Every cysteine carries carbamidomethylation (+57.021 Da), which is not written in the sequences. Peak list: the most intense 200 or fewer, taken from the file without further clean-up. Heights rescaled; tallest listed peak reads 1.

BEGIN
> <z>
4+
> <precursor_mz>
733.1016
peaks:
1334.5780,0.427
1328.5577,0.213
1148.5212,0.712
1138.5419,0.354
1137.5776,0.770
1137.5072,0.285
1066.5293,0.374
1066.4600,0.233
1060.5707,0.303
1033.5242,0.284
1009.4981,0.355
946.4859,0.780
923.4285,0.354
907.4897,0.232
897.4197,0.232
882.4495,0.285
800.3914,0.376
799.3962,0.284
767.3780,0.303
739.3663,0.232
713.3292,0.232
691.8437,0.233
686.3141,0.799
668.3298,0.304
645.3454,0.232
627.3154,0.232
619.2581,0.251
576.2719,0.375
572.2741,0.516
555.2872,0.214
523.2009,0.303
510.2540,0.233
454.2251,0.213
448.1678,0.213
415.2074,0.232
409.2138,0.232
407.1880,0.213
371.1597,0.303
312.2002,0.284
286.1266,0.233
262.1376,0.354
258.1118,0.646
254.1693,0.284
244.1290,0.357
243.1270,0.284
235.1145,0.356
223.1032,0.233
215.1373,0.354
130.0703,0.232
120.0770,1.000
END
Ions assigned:
- 244.1290: y2-H2O
- 258.1118: b3
- 262.1376: y2
- 409.2138: y3
- 572.2741: y4
- 686.3141: y5
- 799.3962: y6
- 882.4495: b17-H2O++
- 923.4285: y16-H2O++
- 1066.5293: b10
- 1148.5212: y9
- 1334.5780: y11
Peptide matches:
#1 GAELPREPSEAPITFDADSFLNYFDK: probable, 90%
Mass error: -1.5 ppm | Intensity explained: 31% | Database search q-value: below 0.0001 | Observed mass: 2928.377 Da | Order not fixed by the main ion series: G1-E3, L4-E10, A11-F15, D16-A17, D18-F20, D25-K26

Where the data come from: The sample was sourced from Homo sapiens. Digestion: trypsin. Instrument of acquisition: TripleTOF 5600.